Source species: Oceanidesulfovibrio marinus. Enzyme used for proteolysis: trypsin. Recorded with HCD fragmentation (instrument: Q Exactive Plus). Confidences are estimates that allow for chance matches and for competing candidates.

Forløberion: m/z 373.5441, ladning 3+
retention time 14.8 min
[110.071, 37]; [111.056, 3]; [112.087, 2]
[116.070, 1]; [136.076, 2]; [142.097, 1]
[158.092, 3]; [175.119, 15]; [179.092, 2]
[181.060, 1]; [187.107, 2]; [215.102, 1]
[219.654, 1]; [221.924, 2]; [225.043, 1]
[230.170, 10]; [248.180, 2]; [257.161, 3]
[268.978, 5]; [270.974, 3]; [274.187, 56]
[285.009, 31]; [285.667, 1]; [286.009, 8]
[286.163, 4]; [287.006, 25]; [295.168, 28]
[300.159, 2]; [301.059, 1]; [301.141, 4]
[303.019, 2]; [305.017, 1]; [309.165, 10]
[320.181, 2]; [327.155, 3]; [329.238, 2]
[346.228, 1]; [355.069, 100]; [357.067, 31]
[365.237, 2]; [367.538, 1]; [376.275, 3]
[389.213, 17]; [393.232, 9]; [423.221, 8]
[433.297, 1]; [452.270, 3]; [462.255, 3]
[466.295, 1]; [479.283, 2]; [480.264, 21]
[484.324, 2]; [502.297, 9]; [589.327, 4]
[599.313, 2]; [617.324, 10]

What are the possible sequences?
[TMT6plex]-YSHIDVR (99%)

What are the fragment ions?
110.071 (H immonium); 112.087 (R-NH3 immonium); 136.076 (Y immonium); 158.092 (y(1)-NH3); 175.119 (y(1)); 187.107 (int. DV-CO); 215.102 (int. DV); 230.170 (whole tag); 257.161 (y(2)-NH3); 274.187 (y(2)); 300.159 (b(3)-H2O++); 309.165 (b(3)++); 320.181 (y(5)++); 365.237 (a(1)); 367.538 (p-H2O+++); 389.213 (y(3)); 393.232 (b(1)); 423.221 (b(5)++); 452.270 (a(2)); 462.255 (b(2)-H2O); 480.264 (b(2)); 502.297 (y(4)); 589.327 (a(3)); 599.313 (b(3)-H2O); 617.324 (b(3))

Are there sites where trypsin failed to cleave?
Missed cleavages: none.

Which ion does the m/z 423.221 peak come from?
The ion observed at m/z 423.221 is b(5)++. It represents the first 5 residues (YSHID), charge 2+.

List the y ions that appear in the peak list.
y1, y2, y3, y4 and y5.

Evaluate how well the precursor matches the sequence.
Calculated m/z 373.5434 implies an error of +1.9 ppm.